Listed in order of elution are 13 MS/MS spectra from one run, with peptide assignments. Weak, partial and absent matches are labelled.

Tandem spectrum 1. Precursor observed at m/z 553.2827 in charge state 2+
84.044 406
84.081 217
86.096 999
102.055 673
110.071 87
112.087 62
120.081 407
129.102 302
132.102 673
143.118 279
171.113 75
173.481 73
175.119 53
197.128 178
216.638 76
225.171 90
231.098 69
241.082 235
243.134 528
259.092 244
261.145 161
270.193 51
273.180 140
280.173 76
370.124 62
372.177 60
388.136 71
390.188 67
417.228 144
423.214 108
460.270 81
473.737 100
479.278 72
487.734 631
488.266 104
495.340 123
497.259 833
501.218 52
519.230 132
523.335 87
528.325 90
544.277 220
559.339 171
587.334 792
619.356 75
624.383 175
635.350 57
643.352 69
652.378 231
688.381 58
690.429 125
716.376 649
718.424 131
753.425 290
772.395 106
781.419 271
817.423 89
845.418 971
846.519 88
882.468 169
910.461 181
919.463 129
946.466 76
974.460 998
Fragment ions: 86.096 is immonium L/I, 974.460 is b8, 845.418 is b7, 587.334 is b5, 132.102 is y1, 102.055 is immonium E, 716.376 is b6, 487.734 is b8(2+), 243.134 is y2-H2O, 84.044 is immonium E-H2O, 143.118 is internal AV-CO, 781.419 is b7-CH4SO, 259.092 is internal EE, 241.082 is internal EE-H2O, 652.378 is b6-CH4SO, 544.277 is precursor-H2O(2+), 910.461 is b8-CH4SO, 559.339 is a5, 261.145 is y2, 417.228 is b3, 519.230 is y4, 423.214 is b7(2+), 488.266 is b4, 817.423 is a7, 523.335 is b5-CH4SO, 460.270 is a4, 946.466 is a8, 171.113 is internal AV, 388.136 is internal EEE, 231.098 is internal EE-CO, 390.188 is y3, 370.124 is internal EEE-H2O, 112.087 is immonium R-NH3, 372.177 is y3-H2O, 688.381 is a6, 501.218 is y4-H2O, 270.193 is b2
Call: RLM[Oxidation]AVEEEL (confidence 0.85); RLMSVEEEL (confidence 0.15)
The evidence is split between these peptides.
Mass error: +2.1 ppm | Backbone bonds with an ion: 7 of 8 | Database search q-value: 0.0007 | Neutral mass: 1104.551 Da

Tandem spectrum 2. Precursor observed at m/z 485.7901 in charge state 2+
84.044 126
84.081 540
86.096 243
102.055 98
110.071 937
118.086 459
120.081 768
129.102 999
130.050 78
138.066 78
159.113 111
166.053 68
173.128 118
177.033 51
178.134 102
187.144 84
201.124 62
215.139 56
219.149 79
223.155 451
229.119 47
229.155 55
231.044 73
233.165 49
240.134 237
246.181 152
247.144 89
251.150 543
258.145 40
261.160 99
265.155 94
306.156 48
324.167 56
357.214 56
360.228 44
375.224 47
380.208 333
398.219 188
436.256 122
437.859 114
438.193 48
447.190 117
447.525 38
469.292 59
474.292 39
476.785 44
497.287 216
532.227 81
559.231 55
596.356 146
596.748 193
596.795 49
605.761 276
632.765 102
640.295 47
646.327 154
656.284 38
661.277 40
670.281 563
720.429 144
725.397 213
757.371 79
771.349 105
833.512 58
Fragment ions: 110.071 is immonium H, 120.081 is immonium F, 251.150 is b2, 84.081 is immonium K-NH3, 118.086 is y1, 223.155 is a2, 380.208 is b3-H2O, 86.096 is immonium L/I, 240.134 is internal EK-H2O, 497.287 is b4, 725.397 is b6, 398.219 is b3, 246.181 is y2, 596.356 is b5, 720.429 is y6, 84.044 is immonium E-H2O, 261.160 is internal LF, 102.055 is immonium E, 247.144 is internal FV, 219.149 is internal FV-CO, 201.124 is internal VE-CO, 469.292 is a4, 833.512 is y7, 357.214 is y3-H2O, 229.155 is y2-NH3, 233.165 is internal LF-CO, 375.224 is y3, 229.119 is internal VE, 476.785 is precursor-H2O(2+), 360.228 is internal LFV, 258.145 is internal EK, 474.292 is y4
Call: HLFVVEKV (confidence 0.99)
Mass error: +0.9 ppm | Backbone bonds with an ion: 7 of 7 | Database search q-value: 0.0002 | Neutral mass: 969.566 Da

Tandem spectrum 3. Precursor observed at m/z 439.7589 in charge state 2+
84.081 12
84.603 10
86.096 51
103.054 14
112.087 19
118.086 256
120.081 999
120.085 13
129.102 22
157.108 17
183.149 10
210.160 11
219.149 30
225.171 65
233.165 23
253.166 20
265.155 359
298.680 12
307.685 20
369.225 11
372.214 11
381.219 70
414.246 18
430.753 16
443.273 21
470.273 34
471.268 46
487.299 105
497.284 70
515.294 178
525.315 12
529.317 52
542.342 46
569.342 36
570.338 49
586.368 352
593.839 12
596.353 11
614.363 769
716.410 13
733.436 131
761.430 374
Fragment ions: 120.081 is immonium F, 614.363 is b6, 761.430 is b7, 265.155 is y2, 586.368 is a6, 118.086 is y1, 515.294 is b5, 733.436 is a7, 487.299 is a5, 497.284 is b5-H2O, 381.219 is b7(2+), 86.096 is immonium L/I, 253.166 is b2-NH3, 307.685 is b6(2+), 112.087 is immonium R-NH3, 414.246 is b4, 430.753 is precursor-H2O(2+), 298.680 is b6-H2O(2+), 596.353 is b6-H2O, 372.214 is b7-H2O(2+)
Call: RLGSTVFV (confidence 0.98)
Mass error: +1.2 ppm | Backbone bonds with an ion: 4 of 7 | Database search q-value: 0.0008 | Neutral mass: 877.503 Da

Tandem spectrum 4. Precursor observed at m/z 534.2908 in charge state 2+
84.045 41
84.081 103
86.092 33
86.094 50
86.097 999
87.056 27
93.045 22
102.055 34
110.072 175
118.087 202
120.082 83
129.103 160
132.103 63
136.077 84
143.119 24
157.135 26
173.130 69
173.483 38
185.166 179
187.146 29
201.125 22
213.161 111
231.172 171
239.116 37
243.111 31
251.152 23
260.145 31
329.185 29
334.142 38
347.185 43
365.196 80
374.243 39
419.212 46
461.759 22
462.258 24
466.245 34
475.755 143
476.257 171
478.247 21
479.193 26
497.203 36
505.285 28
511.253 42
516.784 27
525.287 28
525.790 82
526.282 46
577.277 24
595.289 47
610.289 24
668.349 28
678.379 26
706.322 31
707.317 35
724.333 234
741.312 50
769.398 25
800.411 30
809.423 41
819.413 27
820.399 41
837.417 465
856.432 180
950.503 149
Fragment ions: 86.097 is immonium L/I, 837.417 is b7, 724.333 is b6, 118.087 is y1, 110.072 is immonium H, 231.172 is y2, 476.257 is b8(2+)+i, 950.503 is b8, 475.755 is b8(2+), 213.161 is y2-H2O, 365.196 is b3, 595.289 is b5, 419.212 is b7(2+), 347.185 is b3-H2O, 84.045 is immonium E-H2O, 809.423 is a7, 239.116 is internal HT, 497.203 is internal HTEE, 466.245 is b4, 102.055 is immonium E, 706.322 is b6-H2O, 525.287 is precursor-H2O(2+), 819.413 is b7-H2O, 87.056 is a1, 577.277 is b5-H2O, 251.152 is internal LH
Call: NLHTEEILV (confidence 0.99)
Mass error: +1.1 ppm | Backbone bonds with an ion: 6 of 8 | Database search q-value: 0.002 | Neutral mass: 1066.567 Da

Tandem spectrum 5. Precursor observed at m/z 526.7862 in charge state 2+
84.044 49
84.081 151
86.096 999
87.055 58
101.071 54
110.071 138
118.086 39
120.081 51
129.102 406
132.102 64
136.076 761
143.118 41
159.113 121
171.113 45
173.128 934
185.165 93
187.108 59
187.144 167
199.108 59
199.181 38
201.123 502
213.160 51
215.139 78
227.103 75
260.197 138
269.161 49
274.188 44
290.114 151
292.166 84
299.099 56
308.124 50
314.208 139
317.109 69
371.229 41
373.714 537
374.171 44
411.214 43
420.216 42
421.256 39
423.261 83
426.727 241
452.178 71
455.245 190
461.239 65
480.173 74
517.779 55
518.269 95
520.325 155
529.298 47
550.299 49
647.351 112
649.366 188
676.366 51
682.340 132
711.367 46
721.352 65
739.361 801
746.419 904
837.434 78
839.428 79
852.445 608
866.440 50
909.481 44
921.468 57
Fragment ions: 86.096 is immonium L/I, 173.128 is a2, 739.361 is y7, 136.076 is immonium Y, 852.445 is y8, 201.123 is b2, 426.727 is y8(2+), 84.081 is immonium K-NH3, 314.208 is b3, 260.197 is y2, 682.340 is y6, 518.269 is precursor-NH3(2+), 292.166 is internal YK, 423.261 is y3, 317.109 is internal GGSD, 721.352 is y7-H2O, 461.239 is b9(2+), 132.102 is y1, 921.468 is b9, 517.779 is precursor-H2O(2+), 171.113 is internal IG, 143.118 is internal IG-CO, 371.229 is b4
Call: SLIGGSDYKL (confidence 0.99)
Mass error: +2.7 ppm | Backbone bonds with an ion: 6 of 9 | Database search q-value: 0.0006 | Neutral mass: 1051.558 Da
Probable co-eluting peptide: GSYPEFVRV, 2+, precursor 527.27. Ions: 118.086 is y1, 274.188 is y2, 308.124 is b3, 520.325 is y4, 649.366 is y5, 746.419 is y6, 909.481 is y7

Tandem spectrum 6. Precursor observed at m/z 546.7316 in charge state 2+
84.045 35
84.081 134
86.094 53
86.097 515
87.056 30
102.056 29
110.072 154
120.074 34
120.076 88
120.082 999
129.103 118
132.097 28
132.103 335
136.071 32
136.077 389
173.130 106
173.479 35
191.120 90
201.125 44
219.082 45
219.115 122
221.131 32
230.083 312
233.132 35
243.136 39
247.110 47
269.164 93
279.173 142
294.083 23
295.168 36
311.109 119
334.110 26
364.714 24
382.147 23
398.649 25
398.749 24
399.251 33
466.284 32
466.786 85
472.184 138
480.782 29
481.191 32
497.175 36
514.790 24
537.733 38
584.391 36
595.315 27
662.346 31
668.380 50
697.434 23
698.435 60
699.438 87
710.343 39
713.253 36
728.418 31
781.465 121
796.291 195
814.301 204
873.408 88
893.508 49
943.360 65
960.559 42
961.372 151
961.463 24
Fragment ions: 120.082 is immonium F, 86.097 is immonium L/I, 136.077 is immonium Y, 132.103 is y1, 814.301 is b7, 796.291 is b7-H2O, 961.372 is b8, 279.173 is y2, 311.109 is b2, 943.360 is b8-H2O, 247.110 is b2-CH4SO, 219.082 is internal M[Oxidation]A, 537.733 is precursor-H2O(2+), 713.253 is b6, 497.175 is b4, 84.045 is immonium E-H2O, 102.056 is immonium E, 334.110 is internal M[Oxidation]AD, 382.147 is b3
Call: YM[Oxidation]ADSETFI (confidence 0.99)
Mass error: +0.5 ppm | Backbone bonds with an ion: 6 of 8 | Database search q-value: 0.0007 | Neutral mass: 1091.449 Da

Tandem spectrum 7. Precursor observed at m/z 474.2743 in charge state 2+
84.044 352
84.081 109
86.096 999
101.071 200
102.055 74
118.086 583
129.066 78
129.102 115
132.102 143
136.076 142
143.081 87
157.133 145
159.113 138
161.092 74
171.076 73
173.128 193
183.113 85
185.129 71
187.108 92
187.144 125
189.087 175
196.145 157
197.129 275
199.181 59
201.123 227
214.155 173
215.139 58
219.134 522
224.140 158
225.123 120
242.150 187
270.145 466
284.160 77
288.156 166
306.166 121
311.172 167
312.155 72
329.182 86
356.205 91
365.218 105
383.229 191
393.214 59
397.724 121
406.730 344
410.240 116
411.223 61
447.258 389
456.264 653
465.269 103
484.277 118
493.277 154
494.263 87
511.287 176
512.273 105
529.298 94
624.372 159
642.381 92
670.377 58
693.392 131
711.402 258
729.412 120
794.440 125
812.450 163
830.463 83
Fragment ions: 86.096 is immonium L/I, 118.086 is y1, 219.134 is y2, 84.044 is immonium Q-NH3, 197.129 is internal TL-H2O, 711.402 is b7-H2O, 201.123 is y2-H2O, 101.071 is a1, 242.150 is b2, 511.287 is b5-H2O, 189.087 is internal ST, 214.155 is a2, 311.172 is b3-H2O, 288.156 is y3-H2O, 812.450 is b8-H2O, 624.372 is b6-H2O, 224.140 is b2-H2O, 159.113 is internal SV-CO, 187.144 is internal TL-CO, 306.166 is y3, 729.412 is b7, 225.123 is b2-NH3, 410.240 is b4-H2O, 512.273 is b5-NH3, 465.269 is precursor-H2O(2+), 529.298 is b5, 642.381 is b6, 187.108 is internal SV, 329.182 is b3, 830.463 is b8, 161.092 is internal ST-CO, 171.076 is internal ST-H2O, 312.155 is b3-NH3, 411.223 is b4-NH3, 215.139 is internal TL
Call: QLSVTLSTV (confidence 0.99)
Mass error: +0.6 ppm | Backbone bonds with an ion: 6 of 8 | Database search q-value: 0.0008 | Neutral mass: 946.534 Da

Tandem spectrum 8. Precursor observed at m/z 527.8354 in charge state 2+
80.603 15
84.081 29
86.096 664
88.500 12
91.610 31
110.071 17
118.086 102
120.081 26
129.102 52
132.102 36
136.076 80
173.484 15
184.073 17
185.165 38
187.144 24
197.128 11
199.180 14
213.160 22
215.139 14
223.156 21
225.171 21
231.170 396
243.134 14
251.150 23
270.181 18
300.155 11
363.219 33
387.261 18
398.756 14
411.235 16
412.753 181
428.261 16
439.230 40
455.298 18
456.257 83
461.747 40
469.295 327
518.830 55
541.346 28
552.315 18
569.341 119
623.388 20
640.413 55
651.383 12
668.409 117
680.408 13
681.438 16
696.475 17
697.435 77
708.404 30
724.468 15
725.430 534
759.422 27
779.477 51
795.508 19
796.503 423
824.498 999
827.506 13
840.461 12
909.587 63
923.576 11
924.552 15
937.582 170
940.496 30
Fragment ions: 824.498 is b8, 86.096 is immonium L/I, 725.430 is b7, 796.503 is a8, 231.170 is y2, 469.295 is b9(2+), 412.753 is b8(2+), 937.582 is b9, 569.341 is b5, 668.409 is b6, 118.086 is y1, 456.257 is b4, 697.435 is a7, 909.587 is a9, 518.830 is precursor-H2O(2+), 640.413 is a6, 439.230 is b4-NH3, 363.219 is b7(2+), 708.404 is b7-NH3, 541.346 is a5, 213.160 is y2-H2O, 270.181 is internal LVG, 387.261 is y4, 552.315 is b5-NH3, 428.261 is a4, 243.134 is internal EL, 215.139 is internal EL-CO, 651.383 is b6-NH3, 300.155 is internal IGE
Call: RIGELVGVLV (confidence 0.99)
Mass error: +1.5 ppm | Backbone bonds with an ion: 6 of 9 | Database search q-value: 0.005 | Neutral mass: 1053.656 Da

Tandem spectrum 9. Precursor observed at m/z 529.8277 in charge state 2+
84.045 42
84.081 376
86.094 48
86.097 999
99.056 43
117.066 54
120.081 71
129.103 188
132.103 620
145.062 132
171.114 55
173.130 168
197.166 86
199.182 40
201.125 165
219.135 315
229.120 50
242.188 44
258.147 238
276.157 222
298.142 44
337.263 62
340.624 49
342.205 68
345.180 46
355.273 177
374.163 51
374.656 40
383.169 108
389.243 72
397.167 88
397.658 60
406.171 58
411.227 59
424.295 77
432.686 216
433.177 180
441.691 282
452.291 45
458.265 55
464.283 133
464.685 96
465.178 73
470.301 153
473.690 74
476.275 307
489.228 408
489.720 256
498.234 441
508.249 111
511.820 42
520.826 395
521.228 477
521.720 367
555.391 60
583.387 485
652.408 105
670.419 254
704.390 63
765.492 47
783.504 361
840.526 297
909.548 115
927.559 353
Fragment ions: 86.097 is immonium L/I, 132.103 is y1, 583.387 is b5, 520.826 is precursor-H2O(2+), 84.081 is immonium K-NH3, 783.504 is b7, 927.559 is b9, 219.135 is y2, 476.275 is y5, 840.526 is b8, 670.419 is b6, 258.147 is y3-H2O, 276.157 is y3, 355.273 is b3, 201.125 is y2-H2O, 470.301 is b4, 464.283 is b9(2+), 145.062 is internal GS, 909.548 is b9-H2O, 652.408 is b6-H2O, 389.243 is y4, 342.205 is internal LID, 704.390 is y7, 337.263 is b3-H2O, 555.391 is a5, 171.114 is internal IG, 458.265 is y5-H2O, 117.066 is internal GS-CO, 229.120 is internal ID, 765.492 is b7-H2O, 345.180 is internal SIGS, 452.291 is b4-H2O, 242.188 is b2
Call: KLIDISIGSL (confidence 0.99)
Mass error: +2.4 ppm | Backbone bonds with an ion: 8 of 9 | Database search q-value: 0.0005 | Neutral mass: 1057.641 Da

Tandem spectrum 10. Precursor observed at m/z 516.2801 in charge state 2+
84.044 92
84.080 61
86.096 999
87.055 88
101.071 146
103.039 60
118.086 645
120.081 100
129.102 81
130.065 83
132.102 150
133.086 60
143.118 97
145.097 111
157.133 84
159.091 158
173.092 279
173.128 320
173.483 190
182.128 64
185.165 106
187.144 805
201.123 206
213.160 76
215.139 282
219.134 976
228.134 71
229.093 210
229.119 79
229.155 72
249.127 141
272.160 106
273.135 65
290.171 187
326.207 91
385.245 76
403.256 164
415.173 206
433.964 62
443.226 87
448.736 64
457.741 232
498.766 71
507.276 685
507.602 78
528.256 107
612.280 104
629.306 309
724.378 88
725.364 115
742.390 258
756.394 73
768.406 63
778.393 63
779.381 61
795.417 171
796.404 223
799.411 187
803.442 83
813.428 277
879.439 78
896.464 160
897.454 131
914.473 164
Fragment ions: 86.096 is immonium L/I, 219.134 is y2, 187.144 is a2, 507.276 is precursor-H2O(2+), 118.086 is y1, 629.306 is b5, 215.139 is b2, 173.092 is internal AT, 813.428 is b7, 742.390 is b6, 796.404 is b7-NH3, 229.093 is internal NN, 201.123 is y2-H2O, 415.173 is internal NNW, 290.171 is y3, 799.411 is y7-H2O, 795.417 is b7-H2O, 403.256 is y4, 914.473 is b8, 896.464 is b8-H2O, 159.091 is immonium W, 897.454 is b8-NH3, 725.364 is b6-NH3, 145.097 is internal AT-CO, 528.256 is internal LNNW, 272.160 is y3-H2O, 612.280 is b5-NH3, 724.378 is b6-H2O, 87.055 is immonium N, 443.226 is b4, 385.245 is y4-H2O, 228.134 is internal LN
Call: TLNNWLATV (confidence 0.99)
Mass error: +0.9 ppm | Backbone bonds with an ion: 6 of 8 | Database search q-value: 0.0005 | Neutral mass: 1030.546 Da

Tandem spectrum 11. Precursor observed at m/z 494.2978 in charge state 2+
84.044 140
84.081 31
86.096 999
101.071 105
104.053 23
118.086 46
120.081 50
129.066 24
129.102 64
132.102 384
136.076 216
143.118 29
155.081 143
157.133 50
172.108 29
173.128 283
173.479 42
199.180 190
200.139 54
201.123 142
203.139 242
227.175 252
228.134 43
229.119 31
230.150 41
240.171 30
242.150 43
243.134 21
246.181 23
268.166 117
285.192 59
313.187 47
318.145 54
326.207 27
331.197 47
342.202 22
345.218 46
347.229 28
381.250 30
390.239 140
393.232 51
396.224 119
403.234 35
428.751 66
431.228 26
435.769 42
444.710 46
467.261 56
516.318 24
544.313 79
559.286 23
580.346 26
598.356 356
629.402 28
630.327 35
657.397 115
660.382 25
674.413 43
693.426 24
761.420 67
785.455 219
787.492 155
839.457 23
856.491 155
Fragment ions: 86.096 is immonium L/I, 132.102 is y1, 598.356 is y6, 227.175 is b2, 203.139 is y2, 785.455 is b7, 136.076 is immonium Y, 199.180 is a2, 856.491 is b8, 155.081 is internal PG, 390.239 is b3, 84.044 is immonium Q-NH3, 396.224 is internal PGLQ, 268.166 is internal PGL, 657.397 is b6, 101.071 is immonium Q, 544.313 is b5, 761.420 is y7, 467.261 is internal PGLQA, 318.145 is internal YPG, 313.187 is y3-H2O, 331.197 is y3, 242.150 is internal LQ, 629.402 is a6, 431.228 is internal LYPG, 516.318 is a5
Call: LLYPGLQAL (confidence 0.99)
Mass error: +1.0 ppm | Backbone bonds with an ion: 6 of 8 | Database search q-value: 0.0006 | Neutral mass: 986.581 Da

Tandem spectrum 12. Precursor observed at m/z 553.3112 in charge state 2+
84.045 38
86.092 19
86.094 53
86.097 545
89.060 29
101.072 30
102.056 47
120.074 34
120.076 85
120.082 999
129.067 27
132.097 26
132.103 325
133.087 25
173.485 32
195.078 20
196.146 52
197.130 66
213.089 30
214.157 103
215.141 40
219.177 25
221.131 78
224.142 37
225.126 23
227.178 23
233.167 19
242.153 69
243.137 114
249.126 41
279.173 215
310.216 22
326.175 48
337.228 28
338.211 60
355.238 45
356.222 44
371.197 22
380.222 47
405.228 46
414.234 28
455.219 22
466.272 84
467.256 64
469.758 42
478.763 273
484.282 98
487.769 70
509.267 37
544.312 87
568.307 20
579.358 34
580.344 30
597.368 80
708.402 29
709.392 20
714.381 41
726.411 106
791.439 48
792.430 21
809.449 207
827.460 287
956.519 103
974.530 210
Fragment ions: 120.082 is immonium F, 86.097 is immonium L/I, 132.103 is y1, 827.460 is b7, 279.173 is y2, 974.530 is b8, 809.449 is b7-H2O, 243.137 is internal LE, 726.411 is b6, 956.519 is b8-H2O, 214.157 is a2, 484.282 is b4, 544.312 is precursor-H2O(2+), 466.272 is b4-H2O, 597.368 is b5, 221.131 is internal TF-CO, 242.153 is b2, 467.256 is b4-NH3, 338.211 is b3-NH3, 102.056 is immonium E, 380.222 is y3, 355.238 is b3, 356.222 is internal ILE, 249.126 is internal TF, 215.141 is internal LE-CO, 84.045 is immonium E-H2O, 224.142 is b2-H2O, 509.267 is y4, 579.358 is b5-H2O, 580.344 is b5-NH3, 101.072 is a1, 708.402 is b6-H2O, 337.228 is b3-H2O, 227.178 is internal IL, 225.126 is b2-NH3
Call: QILEIETFI (confidence 0.99)
Mass error: +1.1 ppm | Backbone bonds with an ion: 7 of 8 | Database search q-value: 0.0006 | Neutral mass: 1104.608 Da

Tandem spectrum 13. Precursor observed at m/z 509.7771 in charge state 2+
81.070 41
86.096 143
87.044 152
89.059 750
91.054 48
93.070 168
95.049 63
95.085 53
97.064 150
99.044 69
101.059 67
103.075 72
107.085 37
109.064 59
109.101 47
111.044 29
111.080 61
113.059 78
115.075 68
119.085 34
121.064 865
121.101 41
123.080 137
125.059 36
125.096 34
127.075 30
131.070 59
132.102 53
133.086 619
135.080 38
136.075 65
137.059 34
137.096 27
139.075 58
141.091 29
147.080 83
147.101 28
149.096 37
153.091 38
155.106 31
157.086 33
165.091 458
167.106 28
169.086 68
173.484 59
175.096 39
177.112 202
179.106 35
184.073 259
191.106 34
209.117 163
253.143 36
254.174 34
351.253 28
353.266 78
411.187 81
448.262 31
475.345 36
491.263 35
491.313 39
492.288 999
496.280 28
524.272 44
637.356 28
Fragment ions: 86.096 is immonium L/I, 411.187 is b4, 136.075 is immonium Y, 132.102 is y1, 524.272 is b5, 496.280 is a5, 637.356 is b6
Call: DPPTIISYL (confidence 0.55); [Gln->pyro-Glu]-QLADIISYL (confidence 0.05); something else (confidence 0.40)
The evidence is split between these peptides.
Neutral mass: 1017.540 Da

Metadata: Organism: Homo sapiens. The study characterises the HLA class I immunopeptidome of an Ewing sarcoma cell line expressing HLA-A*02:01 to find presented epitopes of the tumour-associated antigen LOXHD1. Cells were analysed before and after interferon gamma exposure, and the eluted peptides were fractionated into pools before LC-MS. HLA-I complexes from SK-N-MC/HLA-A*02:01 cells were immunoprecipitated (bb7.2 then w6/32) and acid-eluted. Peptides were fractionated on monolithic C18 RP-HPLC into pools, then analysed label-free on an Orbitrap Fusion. The sample: run type: fraction series; strain: SK-N-MC expressing HLA-A*02:01; material: cells; health: Ewing sarcoma; treatment: interferon gamma; dose: 100 IU/mL; time: 24 h; extract: HLA class I peptides (bb7.2 immunoprecipitation); fraction: 1. Sample preparation did not include digestion with a protease. For these measurements the instrument was Orbitrap Fusion and fragmentation was done by HCD.